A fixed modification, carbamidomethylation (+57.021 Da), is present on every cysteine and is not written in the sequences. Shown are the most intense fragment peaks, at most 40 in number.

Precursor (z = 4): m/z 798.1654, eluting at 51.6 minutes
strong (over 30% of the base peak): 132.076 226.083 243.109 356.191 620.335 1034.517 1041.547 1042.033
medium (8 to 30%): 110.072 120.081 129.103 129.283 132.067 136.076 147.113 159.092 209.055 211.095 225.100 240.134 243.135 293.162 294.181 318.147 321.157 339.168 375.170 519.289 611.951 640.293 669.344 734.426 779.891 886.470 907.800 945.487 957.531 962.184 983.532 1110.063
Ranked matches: {"NQLLGM[+15.9949]VAQHPDVLVGVRPN[+0.9840]GLEDTPQFK": 0.85}
Precursor mass error: +1.1 ppm; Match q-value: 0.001; Observed mass: 3188.632 Da
Marked peaks: 110.072 Imm-H, 120.081 Imm-F, 129.103 y1-H2O, 147.113 y1, 225.100 b2-H2O, 226.083 b2-NH3, 243.109 b2, 243.135 internal-LE, 294.181 y2, 318.147 internal-LGM[+15.9949], 339.168 b3-NH3, 356.191 b3, 375.170 internal-GM[+15.9949]VA, 519.289 y4, 620.335 y5, 779.891 y14^2, 907.800 y25^3, 945.487 y26^3, 1034.517 y9, 1041.547 y19^2, 1110.063 y20^2

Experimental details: The digest was prepared with trypsin. Spectra from Q Exactive, fragmentation method HCD.